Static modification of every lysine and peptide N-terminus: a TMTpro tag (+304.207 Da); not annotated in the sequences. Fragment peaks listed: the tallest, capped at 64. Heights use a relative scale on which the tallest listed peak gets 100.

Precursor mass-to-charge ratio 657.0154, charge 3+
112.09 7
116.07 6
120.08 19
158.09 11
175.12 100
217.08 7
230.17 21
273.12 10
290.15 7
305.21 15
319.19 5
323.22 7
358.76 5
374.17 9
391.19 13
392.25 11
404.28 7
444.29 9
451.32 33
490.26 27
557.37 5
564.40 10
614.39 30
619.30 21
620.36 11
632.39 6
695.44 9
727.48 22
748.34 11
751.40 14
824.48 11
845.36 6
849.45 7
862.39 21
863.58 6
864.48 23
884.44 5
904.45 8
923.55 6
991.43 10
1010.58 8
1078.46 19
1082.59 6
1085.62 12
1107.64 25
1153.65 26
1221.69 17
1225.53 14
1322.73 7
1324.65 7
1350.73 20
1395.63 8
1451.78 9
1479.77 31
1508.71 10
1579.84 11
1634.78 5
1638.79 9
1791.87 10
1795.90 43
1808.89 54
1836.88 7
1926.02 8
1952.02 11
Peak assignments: y1 (175.12), y2 (290.15), y3 (391.19), y4 (490.26), y5 (619.30), y6 (748.34), y7 (862.39), y8 (991.43), y9 (1078.46), y10 (1225.53), y12 (1395.63), y13 (1508.71), b7 (1107.64), b8 (1221.69), b9 (1350.73), b10 (1479.77), y1-NH3 (158.09), y2-NH3 (273.12), y3-NH3 (374.17), y7-NH3 (845.36), b2-NH3 (557.37), b3-NH3 (614.39), b4-NH3 (727.48), a9 (1322.73), a10 (1451.78), internal SE (217.08), Imm-R-NH3 (112.09), Imm-F (120.08), tag ion (305.21)
Sequences that fit:
* RIGIFSENEEVTDR 99%
Formula: C78[13C]7H138N22[15N]2O29; Monoisotopic mass: 1968.0237 Da; Precursor error: +0.3 ppm; Share of listed intensity explained: 54%; From protein: Sarcoplasmic/endoplasmic reticulum calcium ATPase 1 (Atp2a1, Q8R429); Protein positions: 638-651; Taxon: Mus musculus

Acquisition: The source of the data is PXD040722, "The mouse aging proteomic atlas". The sample analysed here came from Mus musculus. Protein digestion was performed with trypsin. The mass spectrometer was Orbitrap Fusion Lumos.